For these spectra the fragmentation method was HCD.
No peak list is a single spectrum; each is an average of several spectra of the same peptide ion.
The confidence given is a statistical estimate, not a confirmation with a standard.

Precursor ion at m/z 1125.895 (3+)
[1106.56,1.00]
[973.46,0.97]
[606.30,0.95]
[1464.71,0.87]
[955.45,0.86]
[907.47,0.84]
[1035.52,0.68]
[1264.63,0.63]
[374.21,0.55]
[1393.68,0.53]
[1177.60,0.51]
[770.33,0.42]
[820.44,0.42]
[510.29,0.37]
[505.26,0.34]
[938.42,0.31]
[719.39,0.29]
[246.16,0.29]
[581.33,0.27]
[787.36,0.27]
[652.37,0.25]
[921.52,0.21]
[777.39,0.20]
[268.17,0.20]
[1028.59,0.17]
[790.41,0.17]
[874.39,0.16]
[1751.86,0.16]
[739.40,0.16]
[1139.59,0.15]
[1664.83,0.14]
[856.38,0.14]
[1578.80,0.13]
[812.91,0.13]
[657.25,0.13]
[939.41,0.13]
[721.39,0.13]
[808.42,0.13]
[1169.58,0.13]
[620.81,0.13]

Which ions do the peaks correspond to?
y2 = 246.16; internal PVA = 268.17; y3 = 374.21; y4 = 505.26; internal PVALE = 510.29; internal PVALEA = 581.33; y5 = 606.30; b6-NH3 = 657.25; y6 = 719.39; b7-NH3 = 770.33; b7 = 787.36; y7 = 820.44; b8-H2O = 856.38; b8 = 874.39; y8 = 907.47; b9-H2O = 955.45; b9 = 973.46; y9 = 1035.52; y10 = 1106.56; b11 = 1169.58; y11 = 1177.60; y12 = 1264.63; y13 = 1393.68; y14 = 1464.71; y16 = 1664.83; y17 = 1751.86

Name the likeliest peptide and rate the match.
QSSEQNLSVPVALEAASSIAESAAQSTITMQAR
P(correct): 99%

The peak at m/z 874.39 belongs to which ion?
The peak at m/z 874.39 is the ion b8, which here means the first 8 residues (QSSEQNLS), charge 1+.

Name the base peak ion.
mz=1106.56; ion=y10; description=the last 10 residues (AQSTITMQAR), charge 1+

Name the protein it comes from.
PEP-dependent dihydroxyacetone kinase, ADP-binding subunit DhaL (dhaL, P76014), residues 143 to 175.